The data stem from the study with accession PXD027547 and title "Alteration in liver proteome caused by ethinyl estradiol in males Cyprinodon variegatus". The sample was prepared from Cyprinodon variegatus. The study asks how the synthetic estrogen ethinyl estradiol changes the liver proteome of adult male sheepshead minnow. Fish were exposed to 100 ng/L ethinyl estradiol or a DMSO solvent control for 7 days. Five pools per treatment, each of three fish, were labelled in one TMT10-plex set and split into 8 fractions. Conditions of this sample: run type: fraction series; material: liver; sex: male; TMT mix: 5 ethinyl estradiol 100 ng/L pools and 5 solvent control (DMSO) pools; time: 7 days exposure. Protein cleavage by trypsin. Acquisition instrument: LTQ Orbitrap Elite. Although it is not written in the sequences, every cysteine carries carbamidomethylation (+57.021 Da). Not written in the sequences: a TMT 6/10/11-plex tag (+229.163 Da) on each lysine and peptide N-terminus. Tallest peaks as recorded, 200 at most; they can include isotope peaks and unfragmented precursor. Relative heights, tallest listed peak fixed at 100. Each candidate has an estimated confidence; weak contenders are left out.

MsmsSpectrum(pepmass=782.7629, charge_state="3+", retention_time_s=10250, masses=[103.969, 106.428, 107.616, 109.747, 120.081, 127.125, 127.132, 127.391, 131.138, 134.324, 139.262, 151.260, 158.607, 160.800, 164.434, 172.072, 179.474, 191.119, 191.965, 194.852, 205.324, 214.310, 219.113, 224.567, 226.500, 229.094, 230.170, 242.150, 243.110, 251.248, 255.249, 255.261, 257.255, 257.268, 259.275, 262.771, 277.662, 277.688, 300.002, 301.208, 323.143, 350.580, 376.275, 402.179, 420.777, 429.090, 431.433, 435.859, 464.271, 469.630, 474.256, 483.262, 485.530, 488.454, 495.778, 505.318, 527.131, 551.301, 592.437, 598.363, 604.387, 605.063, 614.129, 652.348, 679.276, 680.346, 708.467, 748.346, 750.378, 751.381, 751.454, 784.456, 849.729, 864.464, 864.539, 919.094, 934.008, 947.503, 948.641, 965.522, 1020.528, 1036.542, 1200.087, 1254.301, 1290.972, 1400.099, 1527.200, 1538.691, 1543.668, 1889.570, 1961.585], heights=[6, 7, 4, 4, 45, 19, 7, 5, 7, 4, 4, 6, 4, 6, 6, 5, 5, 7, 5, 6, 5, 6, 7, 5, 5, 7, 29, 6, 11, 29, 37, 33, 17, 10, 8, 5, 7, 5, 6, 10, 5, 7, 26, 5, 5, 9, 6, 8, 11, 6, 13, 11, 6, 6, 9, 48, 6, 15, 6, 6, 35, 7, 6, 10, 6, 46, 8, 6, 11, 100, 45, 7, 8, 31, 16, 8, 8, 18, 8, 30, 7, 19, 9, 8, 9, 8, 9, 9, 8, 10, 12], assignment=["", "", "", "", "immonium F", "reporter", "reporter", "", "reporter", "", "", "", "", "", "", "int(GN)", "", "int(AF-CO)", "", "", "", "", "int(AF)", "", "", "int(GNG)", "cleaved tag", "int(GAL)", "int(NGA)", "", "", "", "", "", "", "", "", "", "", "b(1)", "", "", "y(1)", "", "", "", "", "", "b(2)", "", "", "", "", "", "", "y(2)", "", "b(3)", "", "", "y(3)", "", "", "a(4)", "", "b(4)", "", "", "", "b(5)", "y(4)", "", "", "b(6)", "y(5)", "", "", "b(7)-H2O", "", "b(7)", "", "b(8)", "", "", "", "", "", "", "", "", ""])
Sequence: AYSEALTAFGNGALFVEK - near certain, 99%
Modifications: only the fixed ones
Elemental formula: C103[13C]8H170N22[15N]2O31
Calculated mass: 2345.2673 Da
Matched intensity: 53%
Measured neutral mass: 2345.267 Da
Order taken from the database: F9-A13